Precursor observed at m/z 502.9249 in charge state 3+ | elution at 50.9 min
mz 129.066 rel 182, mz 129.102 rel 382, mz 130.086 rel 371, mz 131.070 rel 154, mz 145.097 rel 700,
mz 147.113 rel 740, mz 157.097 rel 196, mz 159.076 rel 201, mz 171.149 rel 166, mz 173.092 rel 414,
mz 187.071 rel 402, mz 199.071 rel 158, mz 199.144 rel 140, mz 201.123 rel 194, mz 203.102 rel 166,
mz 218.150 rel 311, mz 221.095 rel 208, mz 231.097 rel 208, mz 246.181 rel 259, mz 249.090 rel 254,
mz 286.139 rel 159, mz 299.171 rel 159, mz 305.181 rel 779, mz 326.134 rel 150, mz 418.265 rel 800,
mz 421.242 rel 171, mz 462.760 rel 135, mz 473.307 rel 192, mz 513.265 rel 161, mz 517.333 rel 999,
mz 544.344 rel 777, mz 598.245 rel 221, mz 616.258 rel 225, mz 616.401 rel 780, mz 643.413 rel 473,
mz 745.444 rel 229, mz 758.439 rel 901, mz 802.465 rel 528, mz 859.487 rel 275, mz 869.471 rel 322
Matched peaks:
147.113 y1 +K
218.150 y2 +A
305.181 y3 +S
418.265 y4 +L
517.333 y5 +V
616.401 y6 +V
745.444 y7 +E
802.465 y8 +G
173.092 b2 +TA
129.102 y1-H2O
130.086 y1-NH3
201.123 y2-NH3
616.258 b7-H2O
145.097 a2
129.066 internal-AG
159.076 internal-SA
171.149 internal-VV-CO
187.071 internal-GE
199.144 internal-VV
203.102 internal-TE-CO
231.097 internal-TE
286.139 internal-GEV
Match: TATESGSAGEVVLSAK
ID confidence: 0.99
Molecular formula: C62H107N17O26
Precursor mass error: -2.9 ppm
Cleavages seen: 9 of 15
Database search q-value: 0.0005
Protein: Rhodanese domain-containing protein (AXG93_4295s1340, A0A176WAV0)
Position in protein: 490-505
Organism: Marchantia polymorpha
Order not fixed by the main ion series: T1-A2, T3-A8

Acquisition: The biological material was derived from Marchantia polymorpha. The proteins were cleaved with trypsin. Spectra were recorded on Orbitrap Exploris 480 using HCD fragmentation.